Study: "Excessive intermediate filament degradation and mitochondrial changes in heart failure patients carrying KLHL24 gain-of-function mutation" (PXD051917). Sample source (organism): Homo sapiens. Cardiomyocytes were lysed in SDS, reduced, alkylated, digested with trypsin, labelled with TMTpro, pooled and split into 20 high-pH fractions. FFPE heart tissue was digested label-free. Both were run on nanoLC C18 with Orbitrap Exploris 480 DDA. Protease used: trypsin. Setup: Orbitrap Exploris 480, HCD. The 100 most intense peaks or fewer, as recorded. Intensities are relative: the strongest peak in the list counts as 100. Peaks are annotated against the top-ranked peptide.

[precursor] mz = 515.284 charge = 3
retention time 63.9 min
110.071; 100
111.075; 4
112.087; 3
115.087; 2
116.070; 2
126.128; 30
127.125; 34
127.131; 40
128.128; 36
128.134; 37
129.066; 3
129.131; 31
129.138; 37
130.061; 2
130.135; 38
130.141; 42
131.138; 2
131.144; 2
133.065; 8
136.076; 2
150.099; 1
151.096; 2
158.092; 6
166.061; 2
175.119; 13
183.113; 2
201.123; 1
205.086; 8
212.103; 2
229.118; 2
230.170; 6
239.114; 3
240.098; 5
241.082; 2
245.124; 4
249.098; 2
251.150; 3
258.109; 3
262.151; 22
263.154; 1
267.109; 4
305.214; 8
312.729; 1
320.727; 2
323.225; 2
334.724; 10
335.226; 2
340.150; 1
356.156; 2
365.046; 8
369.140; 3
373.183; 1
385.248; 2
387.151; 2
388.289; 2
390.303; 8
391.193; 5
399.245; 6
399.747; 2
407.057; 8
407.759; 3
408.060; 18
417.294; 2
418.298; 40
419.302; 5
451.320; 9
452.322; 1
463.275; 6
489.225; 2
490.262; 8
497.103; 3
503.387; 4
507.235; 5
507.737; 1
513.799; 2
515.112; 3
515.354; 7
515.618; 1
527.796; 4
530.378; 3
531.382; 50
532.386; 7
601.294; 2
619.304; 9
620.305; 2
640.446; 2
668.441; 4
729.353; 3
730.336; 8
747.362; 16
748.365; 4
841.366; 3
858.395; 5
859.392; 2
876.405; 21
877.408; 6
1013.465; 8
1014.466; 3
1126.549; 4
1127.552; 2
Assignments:
110.07: immonium H
531.38: b2
130.14: tag reporter
418.30: b1
127.13: tag reporter
130.14: tag reporter
129.14: tag reporter
128.13: tag reporter
128.13: tag reporter
127.13: tag reporter
129.13: tag reporter
126.13: tag reporter
262.15: y2
876.41: y7
747.36: y6
175.12: y1
334.72: b3++
619.30: y5
390.30: a1
1013.47: y8
490.26: y4
305.21: intact tag
730.34: y6-NH3
532.39: b2 isotope
877.41: y7 isotope
463.28: b5++
399.25: b4++
158.09: y1-NH3
391.19: y3
240.10: internal EQ-H2O
858.40: y7-H2O
419.30: b1 isotope
507.24: y8++
267.11: internal HE
1126.55: y9
245.12: y2-NH3
503.39: a2
748.37: y6 isotope
527.80: b6++
111.08: immonium H isotope
668.44: b3
112.09: immonium R-NH3
729.35: y6-H2O
1014.47: y8 isotope
251.15: internal LH
258.11: internal EQ
369.14: internal EQE-H2O
239.11: internal HE-CO
859.39: y7-H2O isotope
601.29: y5-H2O
640.45: a3
249.10: internal HE-H2O
131.14: tag reporter
399.75: b4++ isotope
1127.55: y9 isotope
620.31: y5 isotope
131.14: tag reporter
387.15: internal EQE
335.23: b3++ isotope
229.12: internal EV
507.74: y8++ isotope
201.12: internal EV-CO
263.15: y2 isotope
373.18: y3-H2O
Best candidate: (tmtpro)-LLHEQEVESR
Match probability: 99%
Chemical formula: C60[13C]7H111N17[15N]2O22
Explained intensity: 86%
Bond coverage: 9 of 9
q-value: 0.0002
From protein: RAB6-interacting golgin (GORAB, Q5T7V8)
Residues: 292-301
Protein's organism: Homo sapiens
Observed mass: 1542.830 Da